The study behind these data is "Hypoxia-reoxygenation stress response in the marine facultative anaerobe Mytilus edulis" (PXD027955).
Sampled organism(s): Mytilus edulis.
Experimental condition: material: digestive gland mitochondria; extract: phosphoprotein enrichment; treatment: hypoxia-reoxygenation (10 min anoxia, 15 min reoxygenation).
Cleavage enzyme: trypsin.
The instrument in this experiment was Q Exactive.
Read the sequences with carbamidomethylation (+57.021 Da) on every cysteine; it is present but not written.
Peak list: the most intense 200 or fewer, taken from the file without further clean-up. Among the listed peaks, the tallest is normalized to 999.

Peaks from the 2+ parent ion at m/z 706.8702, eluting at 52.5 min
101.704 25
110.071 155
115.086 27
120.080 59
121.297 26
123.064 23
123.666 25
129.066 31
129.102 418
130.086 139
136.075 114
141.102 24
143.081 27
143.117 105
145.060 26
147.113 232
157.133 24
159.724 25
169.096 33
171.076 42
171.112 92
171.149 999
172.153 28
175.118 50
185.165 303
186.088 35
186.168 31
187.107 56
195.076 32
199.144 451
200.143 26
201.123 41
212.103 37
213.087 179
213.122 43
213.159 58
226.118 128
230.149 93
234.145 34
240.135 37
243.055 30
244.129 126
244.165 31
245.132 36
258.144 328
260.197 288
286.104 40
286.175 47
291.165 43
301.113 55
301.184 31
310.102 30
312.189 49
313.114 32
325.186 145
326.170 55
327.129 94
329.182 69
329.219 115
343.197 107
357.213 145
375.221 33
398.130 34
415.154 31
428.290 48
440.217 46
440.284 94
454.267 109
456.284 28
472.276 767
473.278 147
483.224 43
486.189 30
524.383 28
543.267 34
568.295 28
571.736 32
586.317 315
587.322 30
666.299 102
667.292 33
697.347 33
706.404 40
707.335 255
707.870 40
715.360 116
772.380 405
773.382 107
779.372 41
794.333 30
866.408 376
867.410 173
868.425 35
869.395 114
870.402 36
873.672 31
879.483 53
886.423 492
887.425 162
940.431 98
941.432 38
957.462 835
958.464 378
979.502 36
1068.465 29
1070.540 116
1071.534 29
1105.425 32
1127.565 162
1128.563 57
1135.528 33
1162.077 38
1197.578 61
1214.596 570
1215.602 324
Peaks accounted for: [(147.113, "y1"), (260.197, "y2"), (375.221, "y3"), (472.276, "y4"), (586.317, "y5"), (715.360, "y6"), (772.380, "y7"), (886.423, "y8"), (957.462, "y9"), (1070.540, "y10"), (1127.565, "y11"), (1214.596, "y12"), (199.144, "b2"), (286.175, "b3"), (343.197, "b4"), (456.284, "b5"), (129.102, "y1-H2O"), (130.086, "y1-NH3"), (357.213, "y3-H2O"), (454.267, "y4-H2O"), (697.347, "y6-H2O"), (869.395, "y8-NH3"), (940.431, "y9-NH3"), (1197.578, "y12-NH3"), (325.186, "b4-H2O"), (1135.528, "b12-H2O"), (171.149, "a2"), (143.117, "internal GI-CO"), (145.060, "internal SG"), (169.096, "internal VS-H2O"), (171.112, "internal GI"), (186.088, "internal AN"), (187.107, "internal VS"), (212.103, "internal NP"), (213.087, "internal PD"), (226.118, "internal VSG-H2O"), (240.135, "internal SGI-H2O"), (244.129, "internal VSG"), (258.144, "internal SGI"), (301.113, "internal NGE"), (326.170, "internal PDL"), (327.129, "internal NPD"), (329.182, "internal SGIA"), (415.154, "internal NGEN"), (172.153, "a2 M+1"), (245.132, "internal VSG M+1"), (473.278, "y4 M+1"), (587.322, "y5 M+1"), (773.382, "y7 M+1"), (870.402, "y8-NH3 M+1"), (887.425, "y8 M+1"), (941.432, "y9-NH3 M+1"), (958.464, "y9 M+1"), (1128.563, "y11 M+1"), (1215.602, "y12 M+1")]
Best match: VVSGIANGENPDLK
Probability: 99%
Chemical formula: C60H101N17O22 | Precursor error: -3.4 ppm | Share of listed intensity explained: 74% | Backbone bonds with an ion: 12 of 13 | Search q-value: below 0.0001 | Protein: NCAM (MEDL_9544, A0A8S3QLI7) | Residues: 37-50